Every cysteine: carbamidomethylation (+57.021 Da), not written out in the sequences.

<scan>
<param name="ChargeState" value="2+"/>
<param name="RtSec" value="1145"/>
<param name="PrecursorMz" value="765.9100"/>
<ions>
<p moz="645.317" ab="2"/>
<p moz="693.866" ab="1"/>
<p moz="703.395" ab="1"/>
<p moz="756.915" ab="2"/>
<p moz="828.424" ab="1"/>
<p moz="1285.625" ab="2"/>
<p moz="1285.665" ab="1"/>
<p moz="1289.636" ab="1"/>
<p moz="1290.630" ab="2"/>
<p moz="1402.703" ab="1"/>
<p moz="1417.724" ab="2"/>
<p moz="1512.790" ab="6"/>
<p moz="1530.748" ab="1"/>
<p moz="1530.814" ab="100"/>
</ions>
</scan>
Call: LKGNGGSVDVKDN[Deamidated]VK
Confidence: good, 85%
Alternative assignments: something else (speculative, 15%)
PTMs: deamidation on N13
Formula: C64H111N19O24
Mass error: +0.3 ppm
Explained intensity: 90%
Bond coverage: 4 of 14
Protein match: PorT family protein (D1632_11095, A0A3M7LBI4)
Protein positions: 128-142
Measured neutral mass: 1529.805 Da
Residues whose order the peaks leave open: G3-D9, V10-N13, V14-K15
Annotated peaks:
  645.317 y13(2+)
  703.395 y6
  756.915 p-18(2+)
  828.424 b9
  1285.625 b13
  1289.636 y13
  1417.724 y14
  1530.814 p

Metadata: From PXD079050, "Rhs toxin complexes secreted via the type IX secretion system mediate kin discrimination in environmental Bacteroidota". The material is from Chryseobacterium nematophagum. Conditions of this sample: material: culture supernatant (secreted proteins); genotype: wild type; time: overnight culture; extract: TCA precipitation. Digested with trypsin. Run on timsTOF HT.